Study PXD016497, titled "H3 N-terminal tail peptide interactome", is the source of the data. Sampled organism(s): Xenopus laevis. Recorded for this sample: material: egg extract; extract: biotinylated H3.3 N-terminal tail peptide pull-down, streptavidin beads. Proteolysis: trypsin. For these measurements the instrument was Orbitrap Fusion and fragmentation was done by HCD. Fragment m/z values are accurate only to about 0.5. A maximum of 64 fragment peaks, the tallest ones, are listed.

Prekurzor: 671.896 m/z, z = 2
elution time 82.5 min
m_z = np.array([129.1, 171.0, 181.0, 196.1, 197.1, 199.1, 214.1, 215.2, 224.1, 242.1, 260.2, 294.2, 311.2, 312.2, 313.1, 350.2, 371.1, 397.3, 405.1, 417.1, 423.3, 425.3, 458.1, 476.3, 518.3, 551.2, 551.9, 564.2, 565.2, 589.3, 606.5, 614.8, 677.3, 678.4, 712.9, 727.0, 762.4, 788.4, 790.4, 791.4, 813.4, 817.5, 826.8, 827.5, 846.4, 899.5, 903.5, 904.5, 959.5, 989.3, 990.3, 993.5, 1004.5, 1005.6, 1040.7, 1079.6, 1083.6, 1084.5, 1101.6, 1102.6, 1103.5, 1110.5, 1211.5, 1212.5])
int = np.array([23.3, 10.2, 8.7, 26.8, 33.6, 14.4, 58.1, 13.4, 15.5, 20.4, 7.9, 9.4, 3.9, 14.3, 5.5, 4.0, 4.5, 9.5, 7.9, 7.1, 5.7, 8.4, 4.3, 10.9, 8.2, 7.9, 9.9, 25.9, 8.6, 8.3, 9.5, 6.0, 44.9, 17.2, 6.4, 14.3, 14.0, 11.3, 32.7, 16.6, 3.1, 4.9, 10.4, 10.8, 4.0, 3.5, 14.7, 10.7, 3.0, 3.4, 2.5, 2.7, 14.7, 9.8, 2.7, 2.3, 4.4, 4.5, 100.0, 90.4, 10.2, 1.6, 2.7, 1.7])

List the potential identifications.
* QLPTLILFQGGR (prob. 99%)

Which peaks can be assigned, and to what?
214.1 is a2; 224.1 is b2-H2O; 242.1 is b2; 311.2 is a3; 417.1 is y4; 423.3 is b4-NH3; 551.2 is y10 2+; 564.2 is y5; 565.2 is y5 isotope; 677.3 is y6; 678.4 is y6 isotope; 762.4 is b7-NH3; 790.4 is y7; 791.4 is y7 isotope; 903.5 is y8; 904.5 is y8 isotope; 1004.5 is y9; 1005.6 is y9 isotope; 1084.5 is y10-NH3; 1101.6 is y10

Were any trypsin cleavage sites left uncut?
No.